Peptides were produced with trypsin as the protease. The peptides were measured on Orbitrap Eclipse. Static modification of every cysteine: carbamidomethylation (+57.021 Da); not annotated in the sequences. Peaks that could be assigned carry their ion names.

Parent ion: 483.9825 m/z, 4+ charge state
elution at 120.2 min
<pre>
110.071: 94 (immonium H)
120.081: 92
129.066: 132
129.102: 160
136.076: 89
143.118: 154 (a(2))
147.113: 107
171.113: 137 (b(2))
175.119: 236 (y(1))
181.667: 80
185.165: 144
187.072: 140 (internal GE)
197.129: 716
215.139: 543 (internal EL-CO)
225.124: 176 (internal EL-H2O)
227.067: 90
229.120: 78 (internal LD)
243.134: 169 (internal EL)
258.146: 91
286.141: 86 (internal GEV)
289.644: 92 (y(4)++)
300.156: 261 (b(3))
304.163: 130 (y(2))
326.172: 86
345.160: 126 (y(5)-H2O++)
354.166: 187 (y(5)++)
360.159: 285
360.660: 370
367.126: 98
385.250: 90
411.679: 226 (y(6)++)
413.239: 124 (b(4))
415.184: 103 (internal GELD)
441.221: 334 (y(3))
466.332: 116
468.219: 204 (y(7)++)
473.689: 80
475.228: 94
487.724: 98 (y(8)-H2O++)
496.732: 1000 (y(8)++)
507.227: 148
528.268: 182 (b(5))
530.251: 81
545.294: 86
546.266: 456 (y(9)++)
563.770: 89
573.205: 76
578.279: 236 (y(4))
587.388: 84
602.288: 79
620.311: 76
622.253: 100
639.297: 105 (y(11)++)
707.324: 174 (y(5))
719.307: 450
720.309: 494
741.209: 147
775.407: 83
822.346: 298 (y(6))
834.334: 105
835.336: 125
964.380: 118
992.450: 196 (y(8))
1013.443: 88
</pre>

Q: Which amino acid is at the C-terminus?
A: R (arginine).

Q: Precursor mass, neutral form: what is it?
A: It is 1931.901 Da, since (m/z − 1.00728) × 4 gives that value.

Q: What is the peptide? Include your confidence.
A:
- IGELDQGEVGLDEHHER - very strong

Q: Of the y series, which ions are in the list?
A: y1, y2, y3, y4, y5, y6, y7, y8, y9 and y11.

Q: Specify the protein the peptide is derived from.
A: Chromosome partition protein Smc (smc, P9WGF3), residues 441 to 457.

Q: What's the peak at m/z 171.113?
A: m/z 171.113 corresponds to b(2), i.e. the first 2 residues (IG), charge 1+.

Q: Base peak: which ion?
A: m/z 496.732, ion y(8)++, the last 8 residues (GLDEHHER), charge 2+.